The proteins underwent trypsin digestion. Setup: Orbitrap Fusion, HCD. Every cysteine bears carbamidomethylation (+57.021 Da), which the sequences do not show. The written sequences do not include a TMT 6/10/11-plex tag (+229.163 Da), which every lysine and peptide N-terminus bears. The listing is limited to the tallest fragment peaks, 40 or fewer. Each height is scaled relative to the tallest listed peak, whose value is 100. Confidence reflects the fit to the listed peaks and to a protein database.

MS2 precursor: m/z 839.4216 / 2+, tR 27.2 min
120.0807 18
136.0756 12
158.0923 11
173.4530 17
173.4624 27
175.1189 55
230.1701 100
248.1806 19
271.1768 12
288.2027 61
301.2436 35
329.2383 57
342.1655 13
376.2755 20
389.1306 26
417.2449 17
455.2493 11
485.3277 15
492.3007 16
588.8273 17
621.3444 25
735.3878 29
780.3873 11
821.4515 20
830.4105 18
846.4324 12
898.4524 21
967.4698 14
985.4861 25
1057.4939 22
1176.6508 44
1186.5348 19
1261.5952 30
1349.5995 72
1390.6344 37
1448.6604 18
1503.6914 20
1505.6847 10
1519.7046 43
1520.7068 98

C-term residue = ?
R, that is, arginine.

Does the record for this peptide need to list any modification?
No, none.

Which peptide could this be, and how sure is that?
- VYENYSFEELR (99%)

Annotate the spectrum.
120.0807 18 F immonium
136.0756 12 Y immonium
158.0923 11 y1-NH3
173.4530 17 none
173.4624 27 none
175.1189 55 y1
230.1701 100 cleaved tag
248.1806 19 none
271.1768 12 y2-NH3
288.2027 61 y2
301.2436 35 a1
329.2383 57 b1
342.1655 13 none
376.2755 20 none
389.1306 26 none
417.2449 17 y3
455.2493 11 none
485.3277 15 none
492.3007 16 b2
588.8273 17 none
621.3444 25 b3
735.3878 29 b4
780.3873 11 y6
821.4515 20 none
830.4105 18 precursor-H2O++
846.4324 12 none
898.4524 21 b5
967.4698 14 b6-H2O
985.4861 25 b6
1057.4939 22 y8
1176.6508 44 none
1186.5348 19 y9
1261.5952 30 b8
1349.5995 72 y10
1390.6344 37 b9
1448.6604 18 none
1503.6914 20 none
1505.6847 10 none
1519.7046 43 none
1520.7068 98 none

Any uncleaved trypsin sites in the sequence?
Count: 0.

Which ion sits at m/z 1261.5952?
m/z 1261.5952 represents b8, namely the first 8 residues (VYENYSFE), charge 1+.